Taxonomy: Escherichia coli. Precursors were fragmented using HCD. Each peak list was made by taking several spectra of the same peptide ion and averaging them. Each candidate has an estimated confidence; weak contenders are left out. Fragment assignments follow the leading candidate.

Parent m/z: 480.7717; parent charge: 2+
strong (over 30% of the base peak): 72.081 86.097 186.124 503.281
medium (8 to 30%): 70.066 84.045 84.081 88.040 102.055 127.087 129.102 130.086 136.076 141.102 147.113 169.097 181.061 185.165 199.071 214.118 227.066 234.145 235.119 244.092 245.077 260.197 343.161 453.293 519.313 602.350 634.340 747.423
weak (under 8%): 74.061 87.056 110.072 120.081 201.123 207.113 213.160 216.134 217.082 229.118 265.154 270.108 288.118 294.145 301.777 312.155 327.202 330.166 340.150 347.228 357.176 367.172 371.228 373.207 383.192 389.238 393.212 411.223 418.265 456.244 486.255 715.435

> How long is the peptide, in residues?
9 residues.

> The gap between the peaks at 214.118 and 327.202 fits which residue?
The residue matching the gap of 113.084 is leucine or isoleucine (L/I), residue mass 113.084.

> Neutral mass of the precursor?
(m/z − 1.00728) × 2 = 959.529 Da.

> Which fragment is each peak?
[(147.113, "y1 +K"), (234.145, "y2 +S"), (347.228, "y3 +L"), (418.265, "y4 +A"), (519.313, "y5 +T"), (634.340, "y6 +D"), (747.423, "y7 +I"), (214.118, "b2 +NV"), (327.202, "b3 +I"), (129.102, "y1-H2O"), (130.086, "y1-NH3"), (216.134, "y2-H2O"), (201.123, "y4-NH3++"), (87.056, "a1"), (186.124, "a2"), (185.165, "internal VI-CO"), (199.071, "internal DT-H2O"), (213.160, "internal VI"), (217.082, "internal DT"), (229.118, "internal ID"), (270.108, "internal DTA-H2O"), (288.118, "internal DTA"), (312.155, "internal IDT-H2O"), (330.166, "internal IDT"), (373.207, "internal TALS"), (72.081, "immonium V"), (74.061, "immonium T"), (84.081, "immonium K-NH3"), (86.097, "immonium L/I"), (88.040, "immonium D")]

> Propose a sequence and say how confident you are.
NVIDTALSK
Chance of being right: 99%

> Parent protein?
Uncharacterized protein YddB (yddB, P31827), residues 269 to 277.

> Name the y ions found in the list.
y1, y2, y3, y4, y5, y6 and y7.

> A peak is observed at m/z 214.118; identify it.
m/z 214.118 is labelled b2, which refers to the first 2 residues (NV), charge 1+.